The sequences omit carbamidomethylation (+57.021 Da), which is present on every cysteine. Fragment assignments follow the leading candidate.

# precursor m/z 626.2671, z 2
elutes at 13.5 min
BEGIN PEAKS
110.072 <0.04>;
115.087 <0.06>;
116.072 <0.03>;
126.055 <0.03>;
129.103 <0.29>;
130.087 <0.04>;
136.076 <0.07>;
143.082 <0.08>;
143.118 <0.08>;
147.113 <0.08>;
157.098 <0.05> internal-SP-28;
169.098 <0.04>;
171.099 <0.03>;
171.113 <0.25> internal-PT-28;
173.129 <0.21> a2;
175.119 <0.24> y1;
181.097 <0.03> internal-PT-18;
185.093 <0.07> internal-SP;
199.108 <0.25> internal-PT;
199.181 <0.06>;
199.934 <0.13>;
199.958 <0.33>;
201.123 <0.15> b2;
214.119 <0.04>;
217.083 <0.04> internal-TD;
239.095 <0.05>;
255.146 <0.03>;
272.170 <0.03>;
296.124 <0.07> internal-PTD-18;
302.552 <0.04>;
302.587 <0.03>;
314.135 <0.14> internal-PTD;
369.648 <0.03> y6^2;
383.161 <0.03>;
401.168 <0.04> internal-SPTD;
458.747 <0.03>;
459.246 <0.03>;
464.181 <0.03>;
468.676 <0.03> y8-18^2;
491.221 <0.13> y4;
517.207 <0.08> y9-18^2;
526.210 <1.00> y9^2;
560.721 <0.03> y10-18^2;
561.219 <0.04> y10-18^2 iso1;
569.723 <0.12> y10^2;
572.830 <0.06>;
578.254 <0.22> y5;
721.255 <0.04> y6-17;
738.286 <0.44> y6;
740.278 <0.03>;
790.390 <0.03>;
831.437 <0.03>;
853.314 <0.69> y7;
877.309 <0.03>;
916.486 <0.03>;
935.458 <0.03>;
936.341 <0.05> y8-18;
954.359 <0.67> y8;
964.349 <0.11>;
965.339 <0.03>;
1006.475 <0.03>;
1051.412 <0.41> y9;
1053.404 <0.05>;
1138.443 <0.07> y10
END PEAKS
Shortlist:
  ISPTDCSSNDR (99%)
Molecular formula: C47H78N16O22S
Theoretical neutral mass: 1250.5197 Da
Error: -0.1 ppm
Intensity explained: 72%
Backbone bonds with an ion: 8 of 10
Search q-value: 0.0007
Order not shown by the fragments: S8-D10

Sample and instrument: The sample was sourced from Tenebrio molitor. Experimental condition: material: ovary; time: 1 days post-eclosion. Proteolysis was carried out with trypsin. Mass spectrometer Q Exactive HF, fragmentation HCD.